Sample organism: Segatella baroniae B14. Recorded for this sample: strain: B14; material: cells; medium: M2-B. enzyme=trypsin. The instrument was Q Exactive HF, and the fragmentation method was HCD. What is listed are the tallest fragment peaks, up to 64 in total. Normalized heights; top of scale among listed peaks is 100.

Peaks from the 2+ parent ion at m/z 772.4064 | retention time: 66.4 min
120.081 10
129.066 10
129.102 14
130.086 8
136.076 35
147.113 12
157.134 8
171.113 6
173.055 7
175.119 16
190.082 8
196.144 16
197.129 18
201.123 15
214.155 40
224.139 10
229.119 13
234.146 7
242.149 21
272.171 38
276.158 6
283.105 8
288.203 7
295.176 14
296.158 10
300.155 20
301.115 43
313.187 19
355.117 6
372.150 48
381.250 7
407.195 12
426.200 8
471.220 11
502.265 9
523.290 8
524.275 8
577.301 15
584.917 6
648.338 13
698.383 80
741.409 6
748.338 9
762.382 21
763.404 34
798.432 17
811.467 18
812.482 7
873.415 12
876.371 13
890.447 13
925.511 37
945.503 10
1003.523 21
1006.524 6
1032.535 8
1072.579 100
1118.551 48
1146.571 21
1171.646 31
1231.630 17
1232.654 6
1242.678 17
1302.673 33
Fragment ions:
y1 +K 147.11
y2 +E 276.16
y3 +M 407.20
y5 +GL 577.30
y6 +A 648.34
y7 +N 762.38
y8 +Q 890.45
y9 +L 1003.52
y9++ 502.27
y10 +D 1118.55
y11 +I 1231.63
y12 +A 1302.67
b2 +QI 242.15
b3 +A 313.19
y1-H2O 129.10
y1-NH3 130.09
y8-NH3 873.42
b2-H2O 224.14
b3-H2O 295.18
b3-NH3 296.16
b5-H2O 523.29
b5-NH3 524.28
b10-H2O 1006.52
a2 214.16
prec-H2O++ 763.40
int AID 300.16
int DLQN 471.22
Candidate sequences:
#1 QIAIDLQNAGLMEK: 90%
PTMs: none
Calculated monoisotopic mass: 1542.8076 Da
Precursor mass error: -6.0 ppm
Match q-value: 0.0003
Protein's organism: Segatella baroniae